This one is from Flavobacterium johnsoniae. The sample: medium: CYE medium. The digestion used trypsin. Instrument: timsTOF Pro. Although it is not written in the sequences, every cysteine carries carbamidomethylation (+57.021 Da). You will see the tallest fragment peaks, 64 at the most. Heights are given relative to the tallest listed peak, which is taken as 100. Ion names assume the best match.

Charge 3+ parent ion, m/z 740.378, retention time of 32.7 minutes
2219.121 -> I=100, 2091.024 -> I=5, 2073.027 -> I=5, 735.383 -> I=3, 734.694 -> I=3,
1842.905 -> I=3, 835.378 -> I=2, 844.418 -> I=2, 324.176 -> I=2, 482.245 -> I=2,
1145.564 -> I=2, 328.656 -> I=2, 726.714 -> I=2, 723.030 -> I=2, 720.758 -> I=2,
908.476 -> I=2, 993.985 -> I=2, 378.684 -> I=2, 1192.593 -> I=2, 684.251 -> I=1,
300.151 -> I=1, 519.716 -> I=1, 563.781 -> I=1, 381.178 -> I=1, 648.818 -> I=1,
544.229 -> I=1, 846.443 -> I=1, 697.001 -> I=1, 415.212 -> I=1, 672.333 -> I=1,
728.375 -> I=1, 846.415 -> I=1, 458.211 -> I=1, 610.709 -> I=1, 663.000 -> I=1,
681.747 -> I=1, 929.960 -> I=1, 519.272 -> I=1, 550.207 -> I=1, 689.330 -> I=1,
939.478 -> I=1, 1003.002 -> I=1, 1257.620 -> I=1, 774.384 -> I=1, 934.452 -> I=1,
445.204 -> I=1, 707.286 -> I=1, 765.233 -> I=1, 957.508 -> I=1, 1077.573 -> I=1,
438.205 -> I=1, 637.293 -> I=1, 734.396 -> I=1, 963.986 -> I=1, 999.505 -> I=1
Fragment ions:
ion	m/z
y5	519.272
y8 +DNS	835.378
y9++ +K	482.245
y15++	774.384
y20	2091.024
b6	672.333
b8 +TA	844.418
b9 +L	957.508
b18	1842.905
b20 +TE	2073.027
y18-NH3++	929.960
y19-NH3++	993.985
b7-NH3++	378.684
b9-H2O	939.478
b11-NH3++	563.781
b19-NH3++	963.986
parent-NH3+++	734.694
parent	2219.121
Rank 1: KSQEAQTALADLKDNSAATEK 90%
Elemental formula: C91H155N27O37
Share of listed intensity explained: 72%
Backbone bonds with an ion: 9 of 20
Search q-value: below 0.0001
Protein: Lipoprotein (SAMN05444388_102581, A0A1M5JKR2)
Residues: 64-84
Observed mass: 2218.112 Da